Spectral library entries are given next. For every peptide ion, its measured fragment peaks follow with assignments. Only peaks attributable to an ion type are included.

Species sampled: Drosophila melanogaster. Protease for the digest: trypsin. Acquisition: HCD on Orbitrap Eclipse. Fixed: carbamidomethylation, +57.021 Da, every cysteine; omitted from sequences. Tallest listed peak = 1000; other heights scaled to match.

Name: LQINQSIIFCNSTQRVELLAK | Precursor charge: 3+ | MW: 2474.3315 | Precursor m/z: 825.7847
1678.89 = 184 <y14>
1565.81 = 286 <y13>
1418.75 = 204 <y12>
1258.71 = 114 <y11>
1144.67 = 77 <y10>
1117.60 = 541 <y19(2+)>
1109.09 = 137 <y19-NH3(2+)>
1061.06 = 449 <y18(2+)>
1052.55 = 114 <y18-NH3(2+)>
1004.04 = 212 <y17(2+)>
995.53 = 127 <y17-NH3(2+)>
940.01 = 438 <y16(2+)>
896.49 = 184 <y15(2+)>
839.95 = 373 <y14(2+)>
783.41 = 281 <y13(2+)>
709.87 = 97 <y12(2+)>
444.32 = 99 <y4>
443.22 = 83 <int(INQS)>
356.19 = 112 <int(QIN)>
355.24 = 81 <b3>
331.23 = 135 <y3>
314.21 = 114 <y3-NH3>
243.11 = 121 <int(NQ)>
242.15 = 1000 <b2>
228.13 = 97 <int(IN)>
225.12 = 235 <b2-NH3>
218.15 = 146 <y2>
214.15 = 89 <a2>
201.12 = 135 <y2-NH3>
//
Confidence: 99%